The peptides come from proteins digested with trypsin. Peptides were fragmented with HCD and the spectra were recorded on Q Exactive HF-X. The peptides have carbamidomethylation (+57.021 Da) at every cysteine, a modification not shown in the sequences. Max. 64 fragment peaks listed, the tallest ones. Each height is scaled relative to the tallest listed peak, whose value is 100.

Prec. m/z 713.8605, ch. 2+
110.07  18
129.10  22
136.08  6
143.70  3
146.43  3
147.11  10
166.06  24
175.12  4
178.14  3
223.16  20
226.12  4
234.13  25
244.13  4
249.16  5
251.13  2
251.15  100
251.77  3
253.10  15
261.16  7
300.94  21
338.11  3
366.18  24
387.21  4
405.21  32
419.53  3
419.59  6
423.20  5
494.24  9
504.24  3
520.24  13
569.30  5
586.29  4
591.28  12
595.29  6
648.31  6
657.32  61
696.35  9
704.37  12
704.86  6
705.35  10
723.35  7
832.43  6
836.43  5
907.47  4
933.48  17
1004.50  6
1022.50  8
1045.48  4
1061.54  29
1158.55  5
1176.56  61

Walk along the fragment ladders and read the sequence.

Converting the precursor at m/z 713.8605 (2+) to neutral mass gives 1425.706 Da.

y ions: C-terminus first, starting mass water plus a proton (19.018):
y1 147.11: +128.09 = K
y2 261.16: +114.05 = N
y4 405.21: +144.05 = perhaps G + S (order unknown)
y5 520.24: +115.03 = D
y6 591.28: +71.04 = A
y7 704.37: +113.09 = L/I
y8 832.43: +128.06 = Q
y9 933.48: +101.05 = T
y ion 1061.54: +128.06 = perhaps Q, or A + G (order unknown)
y ion 1176.56: +115.02 = D
The last y ion falls 250.15 short of MH+, which corresponds to perhaps H + L/I (order unknown)

Starting from a proton (1.007), the b series reads from the N-terminus:
b2 251.15: +250.14 = perhaps H + L/I (order unknown)
b3 366.18: +115.03 = D
b4 423.20: +57.02 = G
b5 494.24: +71.04 = A
b6 595.29: +101.05 = T
b7 723.35: +128.06 = Q
b9 907.47: +184.12 = perhaps A + L/I (order unknown)
b10 1022.50: +115.03 = D

Reading, N- to C-terminus: [250.14 Da]DGATQLAD[144.05 Da]NK (unresolved stretches are given as masses). L is written for L/I.

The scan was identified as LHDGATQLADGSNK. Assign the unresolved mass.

250.14 Da is LH, whose residues add up to 250.143.
144.05 Da is GS, whose residues add up to 144.053.
Calculated mass 1425.685 Da; observed 1425.706 Da.

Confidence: secure
Assigned peaks: 147.11 y(1) | 261.16 y(2) | 405.21 y(4) | 520.24 y(5) | 591.28 y(6) | 704.37 y(7) | 832.43 y(8) | 933.48 y(9) | 1061.54 y(11) | 1176.56 y(12) | 657.32 y(13)^2 | 251.15 b(2) | 366.18 b(3) | 423.20 b(4) | 494.24 b(5) | 595.29 b(6) | 723.35 b(7) | 907.47 b(9) | 1022.50 b(10) | 129.10 y(1)-18 | 244.13 y(2)-17 | 1158.55 y(12)-18 | 648.31 y(13)-18^2 | 223.16 a(2) | 704.86 precursor-18^2 | 705.35 precursor-17^2 | 253.10 HD internal | 110.07 immonium H